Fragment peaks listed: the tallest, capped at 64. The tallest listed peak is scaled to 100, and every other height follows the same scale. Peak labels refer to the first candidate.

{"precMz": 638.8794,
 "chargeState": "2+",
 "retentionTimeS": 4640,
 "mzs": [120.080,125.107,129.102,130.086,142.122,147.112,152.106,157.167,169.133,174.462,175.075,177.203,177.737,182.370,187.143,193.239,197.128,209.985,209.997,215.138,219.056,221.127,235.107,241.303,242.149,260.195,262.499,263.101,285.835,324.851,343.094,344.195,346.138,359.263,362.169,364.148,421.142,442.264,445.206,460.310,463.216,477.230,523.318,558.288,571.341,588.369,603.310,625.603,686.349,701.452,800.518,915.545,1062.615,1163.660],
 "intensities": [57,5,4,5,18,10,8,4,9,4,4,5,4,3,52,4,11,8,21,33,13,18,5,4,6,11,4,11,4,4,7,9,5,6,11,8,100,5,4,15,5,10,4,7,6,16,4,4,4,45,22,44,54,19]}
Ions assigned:
* 147.112 = y1 +K
* 260.195 = y2 +L
* 359.263 = y3 +V
* 460.310 = y4 +T
* 588.369 = y5 +Q
* 701.452 = y6 +L
* 800.518 = y7 +V
* 915.545 = y8 +D
* 1062.615 = y9 +F
* 1163.660 = y10 +T
* 215.138 = b2 +LT
* 477.230 = b4 +FD
* 129.102 = y1-H2O
* 130.086 = y1-NH3
* 571.341 = y5-NH3
* 197.128 = b2-H2O
* 344.195 = b3-H2O
* 558.288 = b5-H2O
* 187.143 = a2
* 235.107 = int(FD-CO)
* 242.149 = int(LQ)
* 263.101 = int(FD)
* 346.138 = int(TFD-H2O)
* 362.169 = int(FDV)
* 364.148 = int(TFD)
* 442.264 = int(VLQT)
* 463.216 = int(TFDV)
* 120.080 = F immonium
Ranked matches:
1. LTFDVLQTVLK, near certain, 99%
Formula: C60H101N13O17
Monoisotopic mass: 1275.7438 Da
Error: +0.3 ppm
Share of listed intensity explained: 64%
Protein: DELTA-actitoxin-Afr1c (A0A515MEN7)
Cleavage: one end was not made by the enzyme

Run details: This sample is of Actinia fragacea origin. The sample: extract: SDT buffer protein extract, trypsin digest. Peptides were produced with trypsin as the protease. Recorded on Q Exactive HF.